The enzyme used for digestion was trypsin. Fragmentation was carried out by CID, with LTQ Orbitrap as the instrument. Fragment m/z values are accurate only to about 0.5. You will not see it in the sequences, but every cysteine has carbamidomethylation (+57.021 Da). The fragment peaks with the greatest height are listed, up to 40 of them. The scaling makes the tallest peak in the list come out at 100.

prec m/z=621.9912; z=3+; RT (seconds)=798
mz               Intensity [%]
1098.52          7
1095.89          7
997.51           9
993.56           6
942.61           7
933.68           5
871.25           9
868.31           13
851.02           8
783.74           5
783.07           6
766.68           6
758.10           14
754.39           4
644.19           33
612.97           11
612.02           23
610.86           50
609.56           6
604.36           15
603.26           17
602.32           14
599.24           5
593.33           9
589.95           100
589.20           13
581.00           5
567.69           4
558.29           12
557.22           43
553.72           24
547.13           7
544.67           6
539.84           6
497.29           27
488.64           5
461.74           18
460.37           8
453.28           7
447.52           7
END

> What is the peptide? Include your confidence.
KTEQAHAGVALNPSSPEK
Probability correct: 99%
Alternative assignments: nothing close

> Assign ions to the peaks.
610.86 b12++
644.19 y6+
497.29 b10++
553.72 b11++
461.74 b9++
602.32 b12-NH3++ or b12-H2O++
758.10 y7+
868.31 y17++
871.25 y8+
547.13 y5+
1098.52 y11+
993.56 b10+
544.67 b11-H2O++